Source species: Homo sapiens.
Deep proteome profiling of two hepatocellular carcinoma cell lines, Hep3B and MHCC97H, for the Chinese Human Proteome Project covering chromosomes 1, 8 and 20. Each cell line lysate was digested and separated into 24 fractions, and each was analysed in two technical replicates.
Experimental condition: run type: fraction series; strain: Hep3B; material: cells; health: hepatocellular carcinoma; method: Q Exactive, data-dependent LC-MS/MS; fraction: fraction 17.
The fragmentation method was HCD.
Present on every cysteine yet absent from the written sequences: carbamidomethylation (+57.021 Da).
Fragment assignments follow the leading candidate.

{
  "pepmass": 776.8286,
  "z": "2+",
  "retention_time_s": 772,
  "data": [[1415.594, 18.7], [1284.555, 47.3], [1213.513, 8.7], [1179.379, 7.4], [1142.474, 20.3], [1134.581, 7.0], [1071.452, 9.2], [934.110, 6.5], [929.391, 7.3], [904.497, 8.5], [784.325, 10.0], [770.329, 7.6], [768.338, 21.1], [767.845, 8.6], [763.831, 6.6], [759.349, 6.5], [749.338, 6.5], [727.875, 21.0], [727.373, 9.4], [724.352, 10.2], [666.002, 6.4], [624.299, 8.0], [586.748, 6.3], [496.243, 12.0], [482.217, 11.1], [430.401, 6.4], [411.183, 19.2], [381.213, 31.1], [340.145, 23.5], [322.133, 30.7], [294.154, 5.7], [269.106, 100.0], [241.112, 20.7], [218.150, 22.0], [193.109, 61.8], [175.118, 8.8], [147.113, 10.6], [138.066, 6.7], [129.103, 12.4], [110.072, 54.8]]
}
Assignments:
147.113: y1 +K
218.150: y2 +A
381.213: y3 +Y
496.243: y4 +N(deam)
624.299: y5 +Q
784.325: y6 +C
1071.452: y9 +SAE
1142.474: y10 +A
1213.513: y11 +A
1284.555: y12 +A
1415.594: y13 +M
269.106: b2 +HM
340.145: b3 +A
411.183: b4 +A
482.217: b5 +A
129.103: y1-H2O
322.133: b3-H2O
241.112: a2
110.072: immonium H
Likeliest peptide: HMAAASAECQN(deam)YAK 0.95 or HMAAASAECQ(deam)NYAK 0.05
The site of the modification is ambiguous.
Calculated monoisotopic mass: 1551.6446 Da
Share of listed intensity explained: 67%
Backbone bonds with an ion: 11 of 13
Organism: Homo sapiens
Precursor neutral mass: 1551.643 Da